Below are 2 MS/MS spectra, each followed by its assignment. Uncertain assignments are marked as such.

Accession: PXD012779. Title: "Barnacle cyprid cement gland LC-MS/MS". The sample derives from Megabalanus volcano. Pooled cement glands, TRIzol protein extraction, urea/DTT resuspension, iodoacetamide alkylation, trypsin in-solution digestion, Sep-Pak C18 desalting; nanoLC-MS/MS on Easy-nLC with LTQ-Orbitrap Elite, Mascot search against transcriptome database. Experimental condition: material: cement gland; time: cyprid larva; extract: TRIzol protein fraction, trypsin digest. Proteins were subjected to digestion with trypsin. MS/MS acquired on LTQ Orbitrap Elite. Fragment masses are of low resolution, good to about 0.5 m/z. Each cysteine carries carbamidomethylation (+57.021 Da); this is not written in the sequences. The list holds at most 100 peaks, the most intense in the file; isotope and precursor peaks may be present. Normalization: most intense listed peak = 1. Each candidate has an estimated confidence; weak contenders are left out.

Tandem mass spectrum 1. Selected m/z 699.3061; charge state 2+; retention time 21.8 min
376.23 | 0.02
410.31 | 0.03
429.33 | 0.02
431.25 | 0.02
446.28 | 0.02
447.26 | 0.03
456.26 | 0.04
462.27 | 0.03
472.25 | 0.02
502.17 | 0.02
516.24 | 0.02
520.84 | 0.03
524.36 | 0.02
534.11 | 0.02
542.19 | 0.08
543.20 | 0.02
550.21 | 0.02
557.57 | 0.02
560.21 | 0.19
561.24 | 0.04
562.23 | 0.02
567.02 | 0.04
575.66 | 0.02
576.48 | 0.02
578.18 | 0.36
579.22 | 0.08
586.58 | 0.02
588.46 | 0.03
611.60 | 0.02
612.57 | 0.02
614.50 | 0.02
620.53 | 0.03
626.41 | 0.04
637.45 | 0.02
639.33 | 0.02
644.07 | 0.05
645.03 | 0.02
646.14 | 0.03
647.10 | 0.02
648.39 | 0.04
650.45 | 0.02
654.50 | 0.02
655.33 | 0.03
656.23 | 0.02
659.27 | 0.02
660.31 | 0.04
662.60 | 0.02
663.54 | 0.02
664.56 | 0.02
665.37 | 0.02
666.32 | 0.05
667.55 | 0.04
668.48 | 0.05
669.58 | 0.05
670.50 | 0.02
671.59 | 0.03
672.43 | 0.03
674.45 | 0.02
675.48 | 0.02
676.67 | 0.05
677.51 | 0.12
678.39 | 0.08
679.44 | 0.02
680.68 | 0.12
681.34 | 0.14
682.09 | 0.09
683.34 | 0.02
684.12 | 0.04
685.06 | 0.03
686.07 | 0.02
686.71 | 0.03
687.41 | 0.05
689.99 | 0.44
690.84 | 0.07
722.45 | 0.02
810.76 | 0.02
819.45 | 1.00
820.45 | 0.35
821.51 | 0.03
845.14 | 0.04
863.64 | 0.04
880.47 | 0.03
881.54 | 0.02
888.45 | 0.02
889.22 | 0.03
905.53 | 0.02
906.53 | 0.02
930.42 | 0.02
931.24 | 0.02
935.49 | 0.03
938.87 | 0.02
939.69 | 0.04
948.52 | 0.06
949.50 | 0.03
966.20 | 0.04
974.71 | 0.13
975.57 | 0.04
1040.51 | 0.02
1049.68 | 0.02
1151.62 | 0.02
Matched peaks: 462.27 y4; 722.45 y6; 819.45 y7; 948.52 y8; 1049.68 y9; 578.18 b5; 935.49 b8; 930.42 y8-H2O; 431.25 b4-H2O; 560.21 b5-H2O; 550.21 a5; 689.99 precursor-H2O++; 561.24 b5-H2O iso1; 579.22 b5 iso1; 820.45 y7 iso1; 931.24 y8-H2O iso1; 949.50 y8 iso1
Best candidate: MDTTEPPYSEAR via the M+1 peak
ID confidence: 0.99
Intensity explained: 49% | Neutral mass: 1396.598 Da (M+1 peak)

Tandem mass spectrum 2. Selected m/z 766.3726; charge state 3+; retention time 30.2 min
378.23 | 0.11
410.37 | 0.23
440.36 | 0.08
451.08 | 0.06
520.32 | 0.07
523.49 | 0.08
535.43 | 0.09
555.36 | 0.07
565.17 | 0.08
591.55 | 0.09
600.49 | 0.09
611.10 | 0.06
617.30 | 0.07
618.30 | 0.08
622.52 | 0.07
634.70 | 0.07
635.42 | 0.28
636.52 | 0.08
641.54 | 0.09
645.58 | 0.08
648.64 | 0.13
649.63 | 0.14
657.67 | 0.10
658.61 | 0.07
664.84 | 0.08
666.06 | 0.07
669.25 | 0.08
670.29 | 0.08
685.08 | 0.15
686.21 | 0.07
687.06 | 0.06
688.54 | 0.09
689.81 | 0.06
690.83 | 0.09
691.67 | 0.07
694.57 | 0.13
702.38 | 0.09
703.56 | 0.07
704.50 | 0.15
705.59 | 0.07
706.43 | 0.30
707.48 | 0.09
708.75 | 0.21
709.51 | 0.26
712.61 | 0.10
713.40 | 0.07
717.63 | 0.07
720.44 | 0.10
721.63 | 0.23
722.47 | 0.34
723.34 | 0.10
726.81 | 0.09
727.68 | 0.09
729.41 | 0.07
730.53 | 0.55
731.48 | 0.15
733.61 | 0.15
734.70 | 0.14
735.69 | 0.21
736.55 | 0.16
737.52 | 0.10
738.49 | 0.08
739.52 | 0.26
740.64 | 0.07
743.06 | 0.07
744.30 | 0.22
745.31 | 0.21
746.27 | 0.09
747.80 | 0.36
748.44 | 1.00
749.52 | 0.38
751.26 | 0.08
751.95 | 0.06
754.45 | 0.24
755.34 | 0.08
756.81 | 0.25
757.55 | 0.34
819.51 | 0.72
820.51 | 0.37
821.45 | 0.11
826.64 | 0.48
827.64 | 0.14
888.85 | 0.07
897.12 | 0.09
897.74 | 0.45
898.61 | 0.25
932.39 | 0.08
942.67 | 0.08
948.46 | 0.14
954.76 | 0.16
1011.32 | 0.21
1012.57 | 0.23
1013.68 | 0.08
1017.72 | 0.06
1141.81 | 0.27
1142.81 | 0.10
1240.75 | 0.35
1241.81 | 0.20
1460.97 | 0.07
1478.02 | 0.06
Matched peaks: 722.47 y6; 819.51 y7; 410.37 y7++; 948.46 y8; 897.74 y16++; 954.76 y17++; 1011.32 y18++; 739.52 b13++; 689.81 y12-H2O++; 730.53 b13-H2O++; 723.34 y6 iso1; 820.51 y7 iso1
Best candidate: QM(+15.99)IIGVNKMDTTEPPYSEAR via the M+1 peak
ID confidence: 0.60
Neutral mass: 2296.096 Da (M+1 peak)